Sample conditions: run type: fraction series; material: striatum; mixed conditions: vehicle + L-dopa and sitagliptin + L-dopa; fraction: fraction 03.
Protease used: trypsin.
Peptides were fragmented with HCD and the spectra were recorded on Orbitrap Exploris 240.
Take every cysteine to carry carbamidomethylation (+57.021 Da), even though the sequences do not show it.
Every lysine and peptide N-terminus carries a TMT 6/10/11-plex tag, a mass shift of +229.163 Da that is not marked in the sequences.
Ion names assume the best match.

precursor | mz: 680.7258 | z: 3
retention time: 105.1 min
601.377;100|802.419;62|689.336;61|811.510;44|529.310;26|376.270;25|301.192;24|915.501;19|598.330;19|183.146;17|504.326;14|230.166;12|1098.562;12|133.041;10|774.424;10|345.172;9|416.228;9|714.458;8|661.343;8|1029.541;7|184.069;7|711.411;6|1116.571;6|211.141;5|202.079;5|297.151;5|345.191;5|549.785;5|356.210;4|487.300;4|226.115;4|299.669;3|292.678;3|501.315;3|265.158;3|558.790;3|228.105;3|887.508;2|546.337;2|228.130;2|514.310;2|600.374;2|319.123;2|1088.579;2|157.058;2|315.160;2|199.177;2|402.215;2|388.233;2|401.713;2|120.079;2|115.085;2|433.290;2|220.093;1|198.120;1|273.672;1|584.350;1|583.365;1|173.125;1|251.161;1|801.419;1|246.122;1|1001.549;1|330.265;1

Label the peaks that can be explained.
133.041 imm. C(cam)
183.146 internal-IP-28
184.069 internal-NS-18
198.120 internal-PQ-28
202.079 internal-NS
211.141 internal-IP
226.115 internal-PQ
228.130 internal-IN
230.166 tag ion
292.678 y3-17^2+
297.151 internal-INS-18
301.192 y3^2+
315.160 internal-INS
345.191 b1
376.270 y1
388.233 a2
416.228 b2
487.300 y2-17
501.315 a3
504.326 y2
529.310 b3
583.365 y3-18
584.350 y3-17
601.377 y3
661.343 a4
689.336 b4
714.458 y4
774.424 a5
802.419 b5
811.510 y5
887.508 a6
915.501 b6
1001.549 a7
1029.541 b7
1088.579 a8
1098.562 b8-18
1116.571 b8

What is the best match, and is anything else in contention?
DALCLINSIPLPQK (confidence 99%)